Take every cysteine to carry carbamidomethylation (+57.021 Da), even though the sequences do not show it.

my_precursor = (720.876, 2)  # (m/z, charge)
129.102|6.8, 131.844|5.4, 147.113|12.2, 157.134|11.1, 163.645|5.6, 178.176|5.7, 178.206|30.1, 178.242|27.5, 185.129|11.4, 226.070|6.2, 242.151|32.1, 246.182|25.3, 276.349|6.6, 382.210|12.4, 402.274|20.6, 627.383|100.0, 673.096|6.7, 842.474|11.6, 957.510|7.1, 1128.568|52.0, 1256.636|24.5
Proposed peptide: LAGAGNDNTPQGVVK [confident]
Formula: C60H101N19O22
Monoisotopic mass: 1439.7369 Da
Share of listed intensity explained: 78%
Cleavages seen: 9 of 14
Protein: Kinesin-like protein KIF21A (LOC113502230, A0A7E5WFQ2)
Position in protein: 1153-1167
Neutral mass: 1439.737 Da
Residues the ladder does not order: L1-A2, G5-N6, N8-T9, P10-Q11, G12-V13
Assignments: y_1 at 147.113 | y_2 at 246.182 | y_4 at 402.274 | y_6 at 627.383 | y_8 at 842.474 | y_9 at 957.510 | y_11 at 1128.568 | y_13 at 1256.636 | b_2 at 185.129 | b_3 at 242.151 | y_1-H2O at 129.102 | a_2 at 157.134 | PQGV internal at 382.210

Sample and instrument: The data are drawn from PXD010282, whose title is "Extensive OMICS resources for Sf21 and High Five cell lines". Organisms in this study: Spodoptera frugiperda and Trichoplusia ni. Recorded for this sample: strain: High Five; material: cells; extract: tryptic peptides, high pH reversed-phase prefractionated; method: MaxQuant Andromeda peak list, HCD FTMS. The peptides result from digestion with trypsin. Where isotope peaks gave a fragment's charge, it was converted to its singly charged m/z.